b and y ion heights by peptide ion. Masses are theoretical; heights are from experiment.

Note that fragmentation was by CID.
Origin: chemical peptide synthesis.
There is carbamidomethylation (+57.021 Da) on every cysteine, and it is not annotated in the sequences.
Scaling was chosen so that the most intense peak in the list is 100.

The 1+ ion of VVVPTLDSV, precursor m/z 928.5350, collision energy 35
mz:433.229 int:1.0 y4+
mz:496.313 int:5.0 b5+
mz:609.397 int:14.0 b6+
mz:631.330 int:100.0 y6+
mz:724.424 int:9.0 b7+
mz:730.398 int:22.0 y7+
mz:811.456 int:12.0 b8+

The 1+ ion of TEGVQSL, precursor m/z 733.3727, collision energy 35
mz:231.098 int:6.0 b2+
mz:288.119 int:13.0 b3+
mz:347.193 int:58.0 y3+
mz:387.187 int:39.0 b4+
mz:446.261 int:7.0 y4+
mz:503.282 int:31.0 y5+
mz:515.246 int:100.0 b5+
mz:602.278 int:58.0 b6+
mz:632.325 int:4.0 y6+

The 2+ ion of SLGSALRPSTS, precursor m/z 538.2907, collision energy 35
mz:201.123 int:14.0 b2+
mz:207.098 int:2.0 y2+
mz:258.145 int:4.0 b3+
mz:345.177 int:6.0 b4+
mz:391.182 int:82.0 y4+
mz:391.730 int:11.0 b8++
mz:416.214 int:13.0 b5+
mz:438.233 int:19.0 y9++
mz:485.769 int:32.0 b10++
mz:494.775 int:4.0 y10++
mz:529.298 int:39.0 b6+
mz:547.283 int:36.0 y5+
mz:660.367 int:42.0 y6+
mz:685.399 int:100.0 b7+
mz:731.405 int:21.0 y7+
mz:818.437 int:8.0 y8+
mz:869.484 int:4.0 b9+
mz:875.458 int:54.0 y9+
mz:970.532 int:1.0 b10+

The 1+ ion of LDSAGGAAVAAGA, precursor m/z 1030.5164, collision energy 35
mz:459.256 int:3.0 y6+
mz:530.293 int:2.0 y7+
mz:572.267 int:4.0 b7+
mz:643.305 int:16.0 b8+
mz:644.336 int:2.0 y9+
mz:742.373 int:61.0 b9+
mz:813.410 int:49.0 b10+
mz:884.447 int:100.0 b11+
mz:941.469 int:48.0 b12+

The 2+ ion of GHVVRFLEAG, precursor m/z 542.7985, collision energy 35
mz:195.088 int:18.0 b2+
mz:276.119 int:6.0 y3+
mz:294.156 int:17.0 b3+
mz:348.701 int:1.0 b6++
mz:393.224 int:4.0 b4+
mz:405.243 int:11.0 b7++
mz:469.764 int:62.0 b8++
mz:505.283 int:100.0 b9++
mz:514.288 int:5.0 y9++
mz:549.326 int:3.0 b5+
mz:692.373 int:9.0 y6+
mz:696.394 int:4.0 b6+
mz:791.441 int:28.0 y7+
mz:809.478 int:19.0 b7+
mz:890.509 int:35.0 y8+
mz:938.521 int:10.0 b8+

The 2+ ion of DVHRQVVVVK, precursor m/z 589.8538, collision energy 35
mz:246.181 int:20.7 y2+
mz:318.664 int:2.4 b5++
mz:345.250 int:12.2 y3+
mz:352.162 int:1.2 b3+
mz:368.198 int:17.1 b6++
mz:417.733 int:54.9 b7++
mz:444.318 int:11.0 y4+
mz:467.267 int:100.0 b8++
mz:482.806 int:15.9 y8++
mz:508.263 int:8.5 b4+
mz:516.801 int:31.7 b9++
mz:532.340 int:68.3 y9++
mz:543.386 int:6.1 y5+
mz:636.321 int:4.9 b5+
mz:671.445 int:3.7 y6+
mz:735.390 int:11.0 b6+
mz:827.546 int:3.7 y7+
mz:834.458 int:35.4 b7+
mz:933.526 int:65.9 b8+
mz:1032.595 int:40.2 b9+

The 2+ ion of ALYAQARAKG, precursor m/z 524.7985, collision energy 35
mz:185.128 int:8.0 b2+
mz:204.134 int:3.0 y2+
mz:275.171 int:4.0 y3+
mz:315.688 int:2.0 y6++
mz:348.192 int:18.0 b3+
mz:351.206 int:5.0 y7++
mz:419.229 int:11.0 b4+
mz:423.235 int:3.0 b8++
mz:431.272 int:11.0 y4+
mz:432.738 int:100.0 y8++
mz:487.283 int:8.0 b9++
mz:489.280 int:14.0 y9++
mz:502.310 int:31.0 y5+
mz:547.287 int:2.0 b5+
mz:618.325 int:3.0 b6+
mz:630.368 int:32.0 y6+
mz:701.405 int:46.0 y7+
mz:774.426 int:12.0 b7+
mz:845.463 int:14.0 b8+
mz:864.469 int:31.0 y8+

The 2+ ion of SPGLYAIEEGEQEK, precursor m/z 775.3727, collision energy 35
mz:242.114 int:8.0 b3+
mz:276.155 int:2.0 y2+
mz:355.198 int:15.0 b4+
mz:404.214 int:5.0 y3+
mz:516.746 int:2.0 y9++
mz:518.261 int:21.0 b5+
mz:533.257 int:7.0 y4+
mz:589.298 int:18.0 b6+
mz:590.278 int:40.0 y5+
mz:598.278 int:3.0 y10++
mz:654.820 int:1.0 y11++
mz:683.330 int:2.0 y12++
mz:702.382 int:33.0 b7+
mz:719.321 int:36.0 y6+
mz:731.857 int:20.0 y13++
mz:831.425 int:19.0 b8+
mz:848.363 int:81.0 y7+
mz:960.467 int:16.0 b9+
mz:961.447 int:77.0 y8+
mz:1017.489 int:5.0 b10+
mz:1032.484 int:100.0 y9+
mz:1146.531 int:8.0 b11+
mz:1195.548 int:100.0 y10+
mz:1274.590 int:5.0 b12+
mz:1308.632 int:7.0 y11+
mz:1365.653 int:11.0 y12+
mz:1403.633 int:7.0 b13+

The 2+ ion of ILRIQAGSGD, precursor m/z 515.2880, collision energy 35
mz:191.066 int:18.0 y2+
mz:227.175 int:10.0 b2+
mz:278.098 int:12.0 y3+
mz:312.713 int:2.0 b5++
mz:335.120 int:22.0 y4+
mz:376.742 int:2.0 b7++
mz:383.277 int:38.0 b3+
mz:402.204 int:4.0 y8++
mz:406.157 int:68.0 y5+
mz:420.259 int:29.0 b8++
mz:448.769 int:43.0 b9++
mz:458.746 int:5.0 y9++
mz:496.361 int:23.0 b4+
mz:534.215 int:10.0 y6+
mz:624.419 int:100.0 b5+
mz:647.299 int:29.0 y7+
mz:695.456 int:71.0 b6+
mz:752.478 int:32.0 b7+
mz:803.401 int:51.0 y8+
mz:839.510 int:42.0 b8+
mz:896.531 int:7.0 b9+
mz:916.485 int:6.0 y9+